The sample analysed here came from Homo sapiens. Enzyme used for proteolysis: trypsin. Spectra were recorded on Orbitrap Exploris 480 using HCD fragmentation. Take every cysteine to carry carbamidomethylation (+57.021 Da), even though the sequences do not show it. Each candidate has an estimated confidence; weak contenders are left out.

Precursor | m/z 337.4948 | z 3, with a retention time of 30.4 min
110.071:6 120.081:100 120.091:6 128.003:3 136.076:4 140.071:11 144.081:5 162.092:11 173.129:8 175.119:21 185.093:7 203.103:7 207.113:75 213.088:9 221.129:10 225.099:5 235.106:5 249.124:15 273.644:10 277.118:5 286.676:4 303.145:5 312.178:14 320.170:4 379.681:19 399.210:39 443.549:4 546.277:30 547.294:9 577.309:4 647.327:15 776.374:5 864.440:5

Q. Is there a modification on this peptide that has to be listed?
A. Negative.

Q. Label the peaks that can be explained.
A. 120.081 imm(F), 207.113 a(2), 399.210 y(3), 546.277 y(4), 175.119 y(1), 379.681 y(6)-H2O 2+, 249.124 int. TF, 647.327 y(5), 312.178 y(2), 273.644 y(4) 2+, 221.129 int. TF-CO, 110.071 imm(H), 277.118 int. FE, 235.106 b(2), 225.099 int. SH, 776.374 y(6)

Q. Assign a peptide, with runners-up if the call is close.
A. {"SFETFSHR": 0.99}